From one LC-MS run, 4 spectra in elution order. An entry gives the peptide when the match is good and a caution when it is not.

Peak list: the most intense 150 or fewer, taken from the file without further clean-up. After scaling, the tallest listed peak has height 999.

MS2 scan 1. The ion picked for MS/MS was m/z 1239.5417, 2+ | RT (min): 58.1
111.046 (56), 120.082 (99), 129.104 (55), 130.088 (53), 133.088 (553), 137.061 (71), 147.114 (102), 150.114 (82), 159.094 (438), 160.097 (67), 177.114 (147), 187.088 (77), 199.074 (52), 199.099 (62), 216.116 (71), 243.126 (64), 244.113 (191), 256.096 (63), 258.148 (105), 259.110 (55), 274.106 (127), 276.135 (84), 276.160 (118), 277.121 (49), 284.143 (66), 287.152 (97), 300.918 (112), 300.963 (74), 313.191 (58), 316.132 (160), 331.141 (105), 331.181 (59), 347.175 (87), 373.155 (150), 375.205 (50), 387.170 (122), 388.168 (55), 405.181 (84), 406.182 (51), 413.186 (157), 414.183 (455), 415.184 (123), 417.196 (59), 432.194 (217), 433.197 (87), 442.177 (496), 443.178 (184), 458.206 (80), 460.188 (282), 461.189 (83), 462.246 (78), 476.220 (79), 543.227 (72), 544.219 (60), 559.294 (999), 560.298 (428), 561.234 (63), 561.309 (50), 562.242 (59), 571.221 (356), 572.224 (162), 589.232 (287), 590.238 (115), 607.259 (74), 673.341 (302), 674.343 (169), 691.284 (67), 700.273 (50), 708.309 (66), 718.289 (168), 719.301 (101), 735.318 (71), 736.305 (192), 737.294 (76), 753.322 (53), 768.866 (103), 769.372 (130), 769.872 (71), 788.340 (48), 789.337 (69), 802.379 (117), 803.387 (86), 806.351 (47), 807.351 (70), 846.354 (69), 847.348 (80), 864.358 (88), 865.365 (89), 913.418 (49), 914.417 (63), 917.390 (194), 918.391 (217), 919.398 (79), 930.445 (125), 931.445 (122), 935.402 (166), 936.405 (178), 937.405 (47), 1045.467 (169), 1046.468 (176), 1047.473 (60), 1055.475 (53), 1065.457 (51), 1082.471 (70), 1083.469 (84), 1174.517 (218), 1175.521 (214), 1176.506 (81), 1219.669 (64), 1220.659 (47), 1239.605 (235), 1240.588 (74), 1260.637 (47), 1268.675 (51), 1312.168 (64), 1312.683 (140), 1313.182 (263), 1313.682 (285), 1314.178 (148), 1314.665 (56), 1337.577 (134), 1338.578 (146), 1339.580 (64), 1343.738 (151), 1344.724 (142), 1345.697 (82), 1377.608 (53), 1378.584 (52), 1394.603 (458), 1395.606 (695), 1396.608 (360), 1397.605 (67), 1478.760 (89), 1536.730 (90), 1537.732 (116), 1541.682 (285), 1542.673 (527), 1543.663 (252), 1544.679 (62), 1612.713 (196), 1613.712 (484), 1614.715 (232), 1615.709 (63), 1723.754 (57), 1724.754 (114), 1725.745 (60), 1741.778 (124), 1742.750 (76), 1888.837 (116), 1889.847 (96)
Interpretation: ESGWEFQAFGYEDQENPWEK at M+2, near certain, 99%
Modifications: none; Molecular formula: C113H146N26O38; Backbone bonds with an ion: 17 of 19; Organism: Leuconostoc gelidum; Observed mass: 2477.069 Da (M+2 peak)
Fragment annotation: 559.294 = y4 | 1395.606 = y11+i | 1542.673 = y12+i | 442.177 = b4-H2O | 1613.712 = y13+i | 1394.603 = y11 | 159.094 = imm. W | 560.298 = y4+i | 1396.608 = y11+2i | 571.221 = b5-H2O | 673.341 = y5 | 589.232 = b5 | 1541.682 = y12 | 460.188 = b4 | 1543.663 = y12+2i | 1614.715 = y13+2i | 1174.517 = y9 | 432.194 = a4 | 918.391 = b8-H2O+i | 1175.521 = y9+i | 1612.713 = y13 | 917.390 = b8-H2O | 736.305 = b6 | 244.113 = internal GW | 443.178 = b4-H2O+i | 936.405 = b8+i | 1046.468 = y8+i | 674.343 = y5+i | 1045.467 = y8 | 718.289 = b6-H2O | 935.402 = b8 | 572.224 = b5-H2O+i | 316.132 = internal WE | 413.186 = internal PWE | 373.155 = internal GWE | 1338.578 = y10+i | 1337.577 = y10 | 274.106 = b3 | 930.445 = y7 | 387.170 = internal EFQ-H2O | 931.445 = y7+i | 276.160 = y2 | 802.379 = y6 | 590.238 = b5+i | 1724.754 = y14-NH3+i | 258.148 = y2-H2O | 331.141 = internal SGW | 147.114 = y1 | 120.082 = imm. F | 865.365 = b7+i | 864.358 = b7 | 433.197 = a4+i | 347.175 = internal FQA | 803.387 = y6+i | 1083.469 = b9+i | 405.181 = internal EFQ | 276.135 = internal FQ | 461.189 = b4+i | 476.220 = internal EFQA | 919.398 = b8-H2O+2i | 462.246 = y3 | 216.116 = internal GW-CO | 1082.471 = b9 | 846.354 = b7-H2O | 1397.605 = y11+3i | 160.097 = imm. W+i | 708.309 = a6 | 284.143 = internal PW | 1339.580 = y10+2i | 561.234 = a5 | 256.096 = b3-H2O | 1615.709 = y13+3i | 914.417 = y7-NH3+i | 1544.679 = y12+3i | 1725.745 = y14-NH3+2i | 1047.473 = y8+2i | 562.242 = a5+i | 1723.754 = y14-NH3 | 129.104 = y1-H2O | 259.110 = internal EF-H2O | 130.088 = y1-NH3 | 199.074 = b2-H2O | 277.121 = internal EF | 913.418 = y7-NH3 | 937.405 = b8+2i

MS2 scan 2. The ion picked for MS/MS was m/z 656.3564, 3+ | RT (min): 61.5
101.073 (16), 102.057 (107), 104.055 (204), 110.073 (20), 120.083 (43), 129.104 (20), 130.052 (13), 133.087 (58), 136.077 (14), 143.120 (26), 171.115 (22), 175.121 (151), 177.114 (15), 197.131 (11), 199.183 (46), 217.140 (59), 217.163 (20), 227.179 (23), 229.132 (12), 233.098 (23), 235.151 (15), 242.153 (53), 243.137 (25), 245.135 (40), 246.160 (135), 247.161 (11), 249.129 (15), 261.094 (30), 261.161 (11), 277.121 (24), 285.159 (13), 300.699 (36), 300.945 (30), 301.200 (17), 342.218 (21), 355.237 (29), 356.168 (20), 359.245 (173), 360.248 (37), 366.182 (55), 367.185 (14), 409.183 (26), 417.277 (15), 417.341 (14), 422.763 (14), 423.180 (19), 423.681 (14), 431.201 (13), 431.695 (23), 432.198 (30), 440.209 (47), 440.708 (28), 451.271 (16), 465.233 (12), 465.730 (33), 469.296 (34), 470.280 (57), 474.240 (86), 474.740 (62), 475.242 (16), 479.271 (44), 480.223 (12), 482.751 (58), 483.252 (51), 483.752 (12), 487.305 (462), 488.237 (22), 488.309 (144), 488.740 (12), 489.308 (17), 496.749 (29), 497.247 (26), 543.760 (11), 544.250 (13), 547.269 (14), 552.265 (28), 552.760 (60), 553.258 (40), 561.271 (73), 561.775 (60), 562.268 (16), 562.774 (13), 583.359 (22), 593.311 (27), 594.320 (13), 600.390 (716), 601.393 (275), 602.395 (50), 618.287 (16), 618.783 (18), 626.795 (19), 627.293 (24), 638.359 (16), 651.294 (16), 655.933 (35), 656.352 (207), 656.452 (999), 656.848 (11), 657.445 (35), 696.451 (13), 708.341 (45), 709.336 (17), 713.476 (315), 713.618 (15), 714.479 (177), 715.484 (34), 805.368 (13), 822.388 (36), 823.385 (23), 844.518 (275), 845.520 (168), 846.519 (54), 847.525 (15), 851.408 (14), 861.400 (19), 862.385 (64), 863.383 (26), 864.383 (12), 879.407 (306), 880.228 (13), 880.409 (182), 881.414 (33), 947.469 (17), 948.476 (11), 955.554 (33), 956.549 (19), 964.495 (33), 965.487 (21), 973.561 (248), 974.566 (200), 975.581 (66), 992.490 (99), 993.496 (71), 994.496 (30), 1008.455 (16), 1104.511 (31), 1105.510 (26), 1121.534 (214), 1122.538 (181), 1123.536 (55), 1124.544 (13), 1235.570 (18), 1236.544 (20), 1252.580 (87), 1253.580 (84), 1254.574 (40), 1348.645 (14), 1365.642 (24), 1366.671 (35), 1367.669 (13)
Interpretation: LDHLNDNGLEMLIQIAR at M+2, near certain, 99%
Modifications: none; Molecular formula: C84H141N25O27S; Backbone bonds with an ion: 14 of 16; Observed mass: 1966.047 Da (M+2 peak)
Fragment annotation: 600.390 = y5 | 487.305 = y4 | 713.476 = y6 | 879.407 = b8 | 844.518 = y7 | 601.393 = y5+i | 973.561 = y8 | 1121.534 = b10 | 104.055 = imm. M | 974.566 = y8+i | 880.409 = b8+i | 1122.538 = b10+i | 714.479 = y6+i | 359.245 = y3 | 845.520 = y7+i | 175.121 = y1 | 488.309 = y4+i | 246.160 = y2 | 102.057 = imm. E | 992.490 = b9 | 1252.580 = b11 | 1253.580 = b11+i | 561.271 = b10²⁺ | 993.496 = b9+i | 862.385 = b8-NH3 | 561.775 = b10²⁺+i | 552.760 = b10-NH3²⁺ | 217.140 = internal ML-CO | 470.280 = y4-NH3 | 1123.536 = b10+2i | 366.182 = b3 | 846.519 = y7+2i | 242.153 = internal IQ | 602.395 = y5+2i | 440.209 = b8²⁺ | 199.183 = internal LI-CO | 708.341 = b6 | 479.271 = b4 | 245.135 = internal ML | 553.258 = b10-NH3²⁺+i | 1254.574 = b11+2i | 360.248 = y3+i | 300.699 = y5²⁺ | 822.388 = b7 | 469.296 = y4-H2O | 715.484 = y6+2i | 881.414 = b8+2i | 964.495 = a9 | 955.554 = y8-H2O | 1104.511 = b10-NH3 | 432.198 = b8-NH3²⁺+i | 994.496 = b9+2i | 261.094 = internal EM | 496.749 = b9²⁺ | 355.237 = internal LIQ | 440.708 = b8²⁺+i | 552.265 = b10-H2O²⁺ | 593.311 = b5 | 143.120 = internal GL-CO | 1105.510 = b10-NH3+i | 863.383 = b8-NH3+i | 497.247 = b9²⁺+i | 243.137 = internal LE | 627.293 = b11²⁺+i | 227.179 = internal LI | 823.385 = b7+i | 233.098 = internal EM-CO | 431.695 = b8-NH3²⁺ | 488.237 = b9-NH3²⁺ | 171.115 = internal GL | 583.359 = y5-NH3 | 342.218 = y3-NH3 | 110.073 = imm. H | 956.549 = y8-H2O+i | 626.795 = b11²⁺ | 861.400 = b8-H2O | 489.308 = y4+2i | 301.200 = y5²⁺+i | 451.271 = a4 | 101.073 = imm. Q | 847.525 = y7+3i | 1348.645 = b12-NH3 | 367.185 = b3+i | 851.408 = a8 | 422.763 = y7²⁺ | 431.201 = b8-H2O²⁺ | 285.159 = internal NGL | 1124.544 = b10+3i | 696.451 = y6-NH3 | 229.132 = y2-NH3 | 488.740 = b9-NH3²⁺+i | 864.383 = b8-NH3+2i | 480.223 = internal DHLN | 247.161 = y2+i

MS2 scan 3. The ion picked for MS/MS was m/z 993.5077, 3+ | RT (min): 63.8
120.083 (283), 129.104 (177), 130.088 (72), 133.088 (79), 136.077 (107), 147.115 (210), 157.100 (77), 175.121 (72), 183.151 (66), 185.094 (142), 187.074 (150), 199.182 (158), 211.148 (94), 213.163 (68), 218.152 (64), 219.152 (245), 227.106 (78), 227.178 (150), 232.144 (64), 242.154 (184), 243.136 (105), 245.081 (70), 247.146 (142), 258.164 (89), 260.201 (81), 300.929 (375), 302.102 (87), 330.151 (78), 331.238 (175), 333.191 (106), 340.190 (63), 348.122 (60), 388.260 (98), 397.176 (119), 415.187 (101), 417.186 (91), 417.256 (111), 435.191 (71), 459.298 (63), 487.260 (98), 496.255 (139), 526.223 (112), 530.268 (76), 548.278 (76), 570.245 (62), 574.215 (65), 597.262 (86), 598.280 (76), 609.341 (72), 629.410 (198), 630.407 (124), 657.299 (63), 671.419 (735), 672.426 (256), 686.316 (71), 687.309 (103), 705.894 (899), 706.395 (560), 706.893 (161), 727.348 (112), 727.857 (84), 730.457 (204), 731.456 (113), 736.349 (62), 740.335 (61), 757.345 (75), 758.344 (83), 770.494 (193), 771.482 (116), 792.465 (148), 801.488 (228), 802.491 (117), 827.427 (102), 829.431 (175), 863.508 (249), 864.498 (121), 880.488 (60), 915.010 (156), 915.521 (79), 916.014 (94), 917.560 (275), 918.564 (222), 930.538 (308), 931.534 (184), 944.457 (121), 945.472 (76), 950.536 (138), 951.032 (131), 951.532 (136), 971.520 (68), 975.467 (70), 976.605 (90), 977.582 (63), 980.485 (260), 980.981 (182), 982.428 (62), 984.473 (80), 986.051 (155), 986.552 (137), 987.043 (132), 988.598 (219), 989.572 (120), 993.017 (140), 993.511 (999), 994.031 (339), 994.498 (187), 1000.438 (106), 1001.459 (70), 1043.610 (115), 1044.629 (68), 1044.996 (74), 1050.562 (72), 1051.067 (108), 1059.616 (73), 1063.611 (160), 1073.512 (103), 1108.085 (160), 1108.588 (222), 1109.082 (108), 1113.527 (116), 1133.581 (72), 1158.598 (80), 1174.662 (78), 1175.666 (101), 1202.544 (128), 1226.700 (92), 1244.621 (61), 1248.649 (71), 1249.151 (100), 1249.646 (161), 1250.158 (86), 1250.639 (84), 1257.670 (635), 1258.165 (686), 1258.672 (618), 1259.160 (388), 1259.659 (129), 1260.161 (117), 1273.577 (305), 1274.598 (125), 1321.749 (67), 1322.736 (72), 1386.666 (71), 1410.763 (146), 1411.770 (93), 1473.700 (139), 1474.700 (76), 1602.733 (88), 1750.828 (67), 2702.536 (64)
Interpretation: EM[Oxidation]APELANQIDGELQFDAAFVPSVGIAK at M+2, likely, 80%
Observed mass: 2977.501 Da (M+2 peak)
Fragment annotation: 671.419 = y7 | 1258.165 = y24-H2O²⁺+i | 1257.670 = y24-H2O²⁺ | 1258.672 = y24-H2O²⁺+2i | 120.083 = imm. F | 917.560 = y9 | 672.426 = y7+i | 918.564 = y9+i | 988.598 = y10 | 147.115 = y1 | 770.494 = y8 | 242.154 = internal GIA | 129.104 = y1-H2O | 331.238 = y3 | 1113.527 = b10 | 1000.438 = b9 | 687.309 = b6 | 415.187 = internal IDGE | 1175.666 = y12+i | 388.260 = y4 | 302.102 = internal DGE | 758.344 = b7 | 1174.662 = y12 | 1059.616 = y11 | 130.088 = y1-NH3 | 1321.749 = y13 | 574.215 = b5 | 218.152 = y2 | 340.190 = internal PEL | 982.428 = b9-H2O | 740.335 = b7-H2O | 348.122 = b3

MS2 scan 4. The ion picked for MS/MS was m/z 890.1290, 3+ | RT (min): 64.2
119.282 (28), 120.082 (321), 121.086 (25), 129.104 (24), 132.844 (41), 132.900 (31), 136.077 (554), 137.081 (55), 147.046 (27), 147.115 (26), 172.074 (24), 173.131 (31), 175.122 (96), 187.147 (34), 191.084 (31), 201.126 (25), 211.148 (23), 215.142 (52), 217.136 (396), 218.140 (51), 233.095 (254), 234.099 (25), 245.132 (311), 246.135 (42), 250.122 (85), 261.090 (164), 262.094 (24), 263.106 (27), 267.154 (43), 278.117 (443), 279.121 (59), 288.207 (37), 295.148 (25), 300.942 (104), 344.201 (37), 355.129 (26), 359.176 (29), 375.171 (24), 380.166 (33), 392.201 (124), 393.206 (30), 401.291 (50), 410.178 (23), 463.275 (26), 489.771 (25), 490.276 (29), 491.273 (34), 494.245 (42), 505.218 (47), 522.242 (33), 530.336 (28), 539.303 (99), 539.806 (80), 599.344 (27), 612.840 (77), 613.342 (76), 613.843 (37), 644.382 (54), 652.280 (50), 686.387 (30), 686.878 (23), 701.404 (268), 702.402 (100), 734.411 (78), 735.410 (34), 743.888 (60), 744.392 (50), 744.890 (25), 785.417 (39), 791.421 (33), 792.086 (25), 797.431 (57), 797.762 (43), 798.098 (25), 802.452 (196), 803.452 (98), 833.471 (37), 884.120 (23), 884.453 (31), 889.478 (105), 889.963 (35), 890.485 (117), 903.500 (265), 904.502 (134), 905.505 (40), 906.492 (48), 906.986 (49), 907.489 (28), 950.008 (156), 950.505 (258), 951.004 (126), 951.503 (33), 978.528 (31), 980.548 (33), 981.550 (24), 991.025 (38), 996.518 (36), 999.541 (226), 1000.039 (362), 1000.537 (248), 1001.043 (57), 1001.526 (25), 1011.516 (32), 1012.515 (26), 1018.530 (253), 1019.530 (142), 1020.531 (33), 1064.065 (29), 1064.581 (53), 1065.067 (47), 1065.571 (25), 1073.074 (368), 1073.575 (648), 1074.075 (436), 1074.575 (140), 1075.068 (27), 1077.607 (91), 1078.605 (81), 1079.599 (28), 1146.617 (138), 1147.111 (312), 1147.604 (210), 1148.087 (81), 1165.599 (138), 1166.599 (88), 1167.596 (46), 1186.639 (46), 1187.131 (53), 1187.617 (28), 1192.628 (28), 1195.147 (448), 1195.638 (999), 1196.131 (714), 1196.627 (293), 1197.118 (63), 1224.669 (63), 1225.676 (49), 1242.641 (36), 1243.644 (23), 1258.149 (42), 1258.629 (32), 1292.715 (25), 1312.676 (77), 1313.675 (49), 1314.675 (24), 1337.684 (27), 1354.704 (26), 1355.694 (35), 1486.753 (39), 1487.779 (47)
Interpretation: YNPFFVSRPFVFFDTTGNEIIR at M+2, near certain, 99%
Modifications: none; Molecular formula: C128H180N30O33; Backbone bonds with an ion: 18 of 21; Organism: Leuconostoc gelidum; Observed mass: 2667.365 Da (M+2 peak)
Fragment annotation: 1073.575 = y18²⁺+i | 136.077 = imm. Y | 1195.147 = y20²⁺ | 278.117 = b2 | 1074.075 = y18²⁺+2i | 1073.074 = y18²⁺ | 1000.039 = y17²⁺+i | 120.082 = imm. F | 1147.111 = y19²⁺+i | 701.404 = y6 | 903.500 = y8 | 950.505 = y16²⁺+i | 1018.530 = y9 | 1000.537 = y17²⁺+2i | 999.541 = y17²⁺ | 1147.604 = y19²⁺+2i | 802.452 = y7 | 261.090 = b2-NH3 | 950.008 = y16²⁺ | 1019.530 = y9+i | 1074.575 = y18²⁺+3i | 1165.599 = y10 | 1146.617 = y19²⁺ | 904.502 = y8+i | 951.004 = y16²⁺+2i | 392.201 = internal PFF | 702.402 = y6+i | 803.452 = y7+i | 175.122 = y1 | 1166.599 = y10+i | 250.122 = a2 | 734.411 = internal PFFVSR | 1312.676 = y11 | 279.121 = b2+i | 1001.043 = y17²⁺+3i | 137.081 = imm. Y+i | 644.382 = y5 | 1187.131 = y20-NH3²⁺+i | 652.280 = b5-NH3 | 401.291 = y3 | 906.986 = y15²⁺+i | 1313.675 = y11+i | 906.492 = y15²⁺ | 505.218 = b4-NH3 | 1186.639 = y20-NH3²⁺ | 1167.596 = y10+2i | 494.245 = a4 | 905.505 = y8+2i | 785.417 = y7-NH3 | 991.025 = y17-NH3²⁺ | 344.201 = internal PFV | 288.207 = y2 | 735.410 = internal PFFVSR+i | 491.273 = internal PFFV | 951.503 = y16²⁺+3i | 1020.531 = y9+2i | 522.242 = b4 | 1011.516 = b8 | 393.206 = internal PFF+i | 1064.065 = y18-H2O²⁺ | 359.176 = internal NPF | 530.336 = y4 | 907.489 = y15²⁺+2i | 1337.684 = b11-NH3 | 1354.704 = b11 | 1012.515 = b8+i | 121.086 = imm. F+i | 1314.675 = y11+2i | 375.171 = b3 | 262.094 = b2-NH3+i | 410.178 = internal FFD

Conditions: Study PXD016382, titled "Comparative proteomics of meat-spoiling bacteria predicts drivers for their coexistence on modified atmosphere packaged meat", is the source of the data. The sample: material: bacterial cells; medium: meat simulation medium; time: exponential growth phase. The proteins underwent trypsin digestion. Precursors were fragmented using HCD; instrument: Q Exactive HF-X.